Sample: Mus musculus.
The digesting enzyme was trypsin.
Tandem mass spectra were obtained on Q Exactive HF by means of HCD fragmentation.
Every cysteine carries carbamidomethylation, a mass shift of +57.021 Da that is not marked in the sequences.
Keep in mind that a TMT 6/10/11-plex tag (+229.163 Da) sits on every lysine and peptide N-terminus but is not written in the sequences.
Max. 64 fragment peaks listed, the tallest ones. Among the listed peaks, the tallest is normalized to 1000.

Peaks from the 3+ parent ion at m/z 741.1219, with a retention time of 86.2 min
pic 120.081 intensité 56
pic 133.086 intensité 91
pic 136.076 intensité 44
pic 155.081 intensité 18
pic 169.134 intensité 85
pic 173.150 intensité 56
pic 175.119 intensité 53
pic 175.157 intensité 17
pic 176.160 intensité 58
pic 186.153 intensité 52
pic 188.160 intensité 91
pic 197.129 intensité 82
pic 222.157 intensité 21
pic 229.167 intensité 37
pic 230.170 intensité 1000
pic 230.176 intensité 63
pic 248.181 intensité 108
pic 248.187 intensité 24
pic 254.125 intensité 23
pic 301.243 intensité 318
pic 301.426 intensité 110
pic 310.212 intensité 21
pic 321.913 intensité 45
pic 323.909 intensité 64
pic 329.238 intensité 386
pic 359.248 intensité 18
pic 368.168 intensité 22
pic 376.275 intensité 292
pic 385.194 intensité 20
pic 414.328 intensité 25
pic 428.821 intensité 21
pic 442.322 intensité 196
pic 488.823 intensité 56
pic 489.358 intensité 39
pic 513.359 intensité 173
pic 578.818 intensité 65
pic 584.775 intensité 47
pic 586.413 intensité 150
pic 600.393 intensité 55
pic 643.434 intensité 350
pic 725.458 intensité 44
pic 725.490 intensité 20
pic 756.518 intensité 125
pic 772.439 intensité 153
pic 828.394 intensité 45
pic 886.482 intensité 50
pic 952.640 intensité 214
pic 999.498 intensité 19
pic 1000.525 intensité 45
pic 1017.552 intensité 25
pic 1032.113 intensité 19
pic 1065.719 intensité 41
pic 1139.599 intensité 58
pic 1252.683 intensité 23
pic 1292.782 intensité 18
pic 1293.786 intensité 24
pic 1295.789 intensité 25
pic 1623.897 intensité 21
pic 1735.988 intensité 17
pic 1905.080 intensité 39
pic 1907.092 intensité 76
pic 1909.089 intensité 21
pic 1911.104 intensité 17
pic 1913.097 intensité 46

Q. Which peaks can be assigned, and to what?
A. 230.170 [whole tag], 329.238 [b1+], 643.434 [y4+], 301.243 [a1+], 376.275 [y1+], 952.640 [y7+], 442.322 [b2+], 513.359 [b3+], 772.439 [b6+], 586.413 [y3+], 756.518 [y5+], 169.134 [int. PV-CO], 197.129 [int. PV], 578.818 [b9++], 1139.599 [b9-NH3+], 600.393 [b4+], 886.482 [b7+], 1000.525 [b8+], 725.458 [y11++], 1065.719 [y8+], 489.358 [y2+], 414.328 [a2+], 1252.683 [b10-NH3+], 310.212 [int. IPV], 385.194 [int. NNR], 359.248 [y1-NH3+], 155.081 [int. GP]

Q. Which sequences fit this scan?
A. VLASGDNNRIPVIGPLK
Match confidence: secure

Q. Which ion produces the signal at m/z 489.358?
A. The peak at m/z 489.358 is y2+: the last 2 residues (LK), charge 1+.

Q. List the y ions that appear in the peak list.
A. y1, y2, y3, y4, y5, y7, y8 and y11.